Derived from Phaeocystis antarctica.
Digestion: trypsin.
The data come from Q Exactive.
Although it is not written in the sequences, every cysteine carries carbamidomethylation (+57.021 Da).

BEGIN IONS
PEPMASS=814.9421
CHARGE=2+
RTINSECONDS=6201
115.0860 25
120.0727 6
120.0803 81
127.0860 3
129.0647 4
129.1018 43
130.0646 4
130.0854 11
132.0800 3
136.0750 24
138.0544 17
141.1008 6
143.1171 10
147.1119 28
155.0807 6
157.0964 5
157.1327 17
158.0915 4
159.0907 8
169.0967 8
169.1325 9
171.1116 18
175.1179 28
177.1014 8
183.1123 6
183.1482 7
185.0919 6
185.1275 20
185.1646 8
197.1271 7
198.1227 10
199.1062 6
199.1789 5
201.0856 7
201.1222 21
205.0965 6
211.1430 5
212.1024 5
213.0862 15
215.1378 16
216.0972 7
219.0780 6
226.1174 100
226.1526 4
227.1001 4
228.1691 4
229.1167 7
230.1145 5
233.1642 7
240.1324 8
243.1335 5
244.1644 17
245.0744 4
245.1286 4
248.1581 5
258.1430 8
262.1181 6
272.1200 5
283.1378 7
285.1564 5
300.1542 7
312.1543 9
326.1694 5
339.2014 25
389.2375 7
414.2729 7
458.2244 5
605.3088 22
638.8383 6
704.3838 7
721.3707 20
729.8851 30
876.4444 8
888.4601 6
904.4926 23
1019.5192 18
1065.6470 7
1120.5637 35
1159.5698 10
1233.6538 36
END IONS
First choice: GLPQLTDSLVSELEK
How sure: near certain
PTMs: none | Molecular formula: C71H121N17O26 | Backbone bonds with an ion: 9 of 14 | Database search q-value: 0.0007
Identified fragments: 147.1119 (y1), 389.2375 (y3), 605.3088 (y5), 704.3838 (y6), 904.4926 (y8), 1019.5192 (y9), 1120.5637 (y10), 1233.6538 (y11), 729.8851 (y13^2+), 171.1116 (b2), 129.1018 (y1-H2O), 130.0854 (y1-NH3), 258.1430 (y2-H2O), 721.3707 (y13-NH3^2+), 143.1171 (a2), 339.2014 (internal LPQ), 458.2244 (internal QLTD)